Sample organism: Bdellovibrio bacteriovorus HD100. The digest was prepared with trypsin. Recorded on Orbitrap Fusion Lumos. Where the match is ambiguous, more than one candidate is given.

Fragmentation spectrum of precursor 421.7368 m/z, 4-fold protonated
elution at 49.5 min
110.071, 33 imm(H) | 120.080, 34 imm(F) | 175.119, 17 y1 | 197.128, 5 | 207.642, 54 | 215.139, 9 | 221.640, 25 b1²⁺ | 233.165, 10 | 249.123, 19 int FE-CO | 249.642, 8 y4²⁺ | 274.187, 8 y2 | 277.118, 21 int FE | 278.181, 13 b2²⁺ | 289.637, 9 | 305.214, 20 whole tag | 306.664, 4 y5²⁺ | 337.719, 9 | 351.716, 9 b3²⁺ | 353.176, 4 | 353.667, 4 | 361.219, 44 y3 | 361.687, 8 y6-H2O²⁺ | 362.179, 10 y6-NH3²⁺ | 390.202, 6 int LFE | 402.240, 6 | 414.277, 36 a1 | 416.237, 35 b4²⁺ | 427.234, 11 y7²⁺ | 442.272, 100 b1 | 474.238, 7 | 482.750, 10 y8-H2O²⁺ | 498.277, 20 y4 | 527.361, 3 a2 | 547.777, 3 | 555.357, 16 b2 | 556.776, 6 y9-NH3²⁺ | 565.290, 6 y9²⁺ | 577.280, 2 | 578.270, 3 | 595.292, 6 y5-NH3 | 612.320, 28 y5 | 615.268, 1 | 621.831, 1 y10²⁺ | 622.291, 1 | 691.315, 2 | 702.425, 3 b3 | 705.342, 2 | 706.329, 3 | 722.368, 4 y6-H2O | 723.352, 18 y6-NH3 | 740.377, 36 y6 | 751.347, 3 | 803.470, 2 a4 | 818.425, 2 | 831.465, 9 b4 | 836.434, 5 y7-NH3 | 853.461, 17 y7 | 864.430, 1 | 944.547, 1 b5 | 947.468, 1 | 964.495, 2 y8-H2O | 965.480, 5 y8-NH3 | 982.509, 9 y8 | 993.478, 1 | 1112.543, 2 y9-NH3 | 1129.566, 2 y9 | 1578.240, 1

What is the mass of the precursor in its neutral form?
1682.918 Da, calculated as (m/z − 1.00728) × 4.

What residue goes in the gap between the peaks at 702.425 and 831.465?
The interval measures 129.040 and matches glutamate (E), residue mass 129.043.

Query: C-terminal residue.
Arginine (R).

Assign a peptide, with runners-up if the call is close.
[TMTpro]-HLFEIQNHSVR, 99%